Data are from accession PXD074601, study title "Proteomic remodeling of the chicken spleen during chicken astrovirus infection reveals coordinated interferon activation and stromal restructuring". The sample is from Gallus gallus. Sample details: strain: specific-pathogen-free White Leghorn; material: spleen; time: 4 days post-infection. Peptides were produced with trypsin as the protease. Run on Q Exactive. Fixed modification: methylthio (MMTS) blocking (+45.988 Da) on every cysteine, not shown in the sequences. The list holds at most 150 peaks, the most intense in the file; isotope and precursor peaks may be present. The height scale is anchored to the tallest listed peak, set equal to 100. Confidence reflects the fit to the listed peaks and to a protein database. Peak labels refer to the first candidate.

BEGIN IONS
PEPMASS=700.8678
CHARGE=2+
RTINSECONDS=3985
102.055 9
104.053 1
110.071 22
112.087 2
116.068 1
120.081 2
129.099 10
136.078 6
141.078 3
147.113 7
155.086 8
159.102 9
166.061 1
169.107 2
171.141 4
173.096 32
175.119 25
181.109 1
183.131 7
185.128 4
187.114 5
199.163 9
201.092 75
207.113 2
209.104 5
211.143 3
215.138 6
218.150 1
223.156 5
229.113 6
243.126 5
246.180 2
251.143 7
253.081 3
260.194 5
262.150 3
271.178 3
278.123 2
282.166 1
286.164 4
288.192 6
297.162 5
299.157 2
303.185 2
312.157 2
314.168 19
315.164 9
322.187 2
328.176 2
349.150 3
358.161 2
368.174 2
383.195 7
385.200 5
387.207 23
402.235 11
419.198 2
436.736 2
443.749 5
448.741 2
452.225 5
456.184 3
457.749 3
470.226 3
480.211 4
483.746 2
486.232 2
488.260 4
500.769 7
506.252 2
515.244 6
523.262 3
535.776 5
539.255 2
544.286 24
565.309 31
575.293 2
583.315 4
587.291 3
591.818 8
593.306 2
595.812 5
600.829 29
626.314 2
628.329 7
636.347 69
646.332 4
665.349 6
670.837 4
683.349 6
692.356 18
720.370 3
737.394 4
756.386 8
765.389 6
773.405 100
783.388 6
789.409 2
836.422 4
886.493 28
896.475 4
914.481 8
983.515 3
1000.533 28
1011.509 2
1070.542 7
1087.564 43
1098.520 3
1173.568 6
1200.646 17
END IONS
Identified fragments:
y6+ 773.405
y5+ 636.347
y9+ 1087.564
y4+ 565.309
y10++ 600.829
y7+ 886.493
y8+ 1000.533
y1+ 175.119
y9++ 544.286
y6++ 387.207
H immonium 110.071
b3+ 314.168
prec-NH3++ 692.356
y10+ 1200.646
int LSN 315.164
E immonium 102.055
y6-NH3+ 756.386
y10-H2O++ 591.818
y8++ 500.769
y9-NH3+ 1070.542
b6+ 628.329
b7++ 383.195
Y immonium 136.078
b7+ 765.389
y11++ 665.349
b5+ 515.244
y7++ 443.749
y9-NH3++ 535.776
int HA 209.104
int SNLH 452.225
a7+ 737.394
b8+ 836.422
y8-NH3+ 983.515
y2-NH3+ 271.178
int AYN 349.150
R-NH3 immonium 112.087
int LHA 322.187
int HA-CO 181.109
First choice: AELSNLHAYNLR
ID confidence: 99%
Mods: none
Formula: C61H97N19O19
Calculated mass: 1399.7208 Da
Bonds covered: 9 of 11
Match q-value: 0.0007
From protein: Hemoglobin subunit alpha-D (HBAD, P02001)
Precursor neutral mass: 1399.721 Da